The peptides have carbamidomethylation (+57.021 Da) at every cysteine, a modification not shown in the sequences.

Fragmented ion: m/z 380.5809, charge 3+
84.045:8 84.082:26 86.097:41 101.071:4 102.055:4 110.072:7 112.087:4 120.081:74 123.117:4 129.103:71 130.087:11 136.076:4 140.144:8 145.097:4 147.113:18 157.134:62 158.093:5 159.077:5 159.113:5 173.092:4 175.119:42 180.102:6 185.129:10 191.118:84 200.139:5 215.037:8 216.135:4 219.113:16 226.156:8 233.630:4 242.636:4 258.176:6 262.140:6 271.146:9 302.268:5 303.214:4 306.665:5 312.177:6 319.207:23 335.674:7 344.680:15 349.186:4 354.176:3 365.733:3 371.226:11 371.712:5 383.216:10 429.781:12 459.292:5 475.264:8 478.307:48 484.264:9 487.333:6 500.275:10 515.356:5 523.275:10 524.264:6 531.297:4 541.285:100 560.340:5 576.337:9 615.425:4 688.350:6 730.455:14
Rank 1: AIPKDKAIKR
Confidence: 99%
Other possibilities: nothing close
Molecular formula: C51H94N16O13 | Mass error: +2.0 ppm | Share of listed intensity explained: 33% | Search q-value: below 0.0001 | Measured neutral mass: 1138.721 Da | Stretches of unproven order: A1-I2, A7-I8
Peak labels: 157.134 is a2, 478.307 is y8^2, 175.119 is y1, 86.097 is imm. L/I, 84.082 is imm. K-NH3, 319.207 is y8^3, 730.455 is y6, 429.781 is y7^2, 185.129 is b2, 487.333 is y4, 200.139 is y3-NH3^2, 158.093 is y1-NH3, 303.214 is y2, 615.425 is y5, 112.087 is imm. R-NH3, 365.733 is y6^2

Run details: Material from Ectocarpus siliculosus was analysed. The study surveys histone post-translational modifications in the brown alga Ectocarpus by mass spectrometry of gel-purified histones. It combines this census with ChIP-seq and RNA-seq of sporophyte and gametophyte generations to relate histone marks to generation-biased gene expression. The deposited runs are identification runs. Digestion: trypsin. Instrument: Q Exactive HF-X; fragmentation: HCD.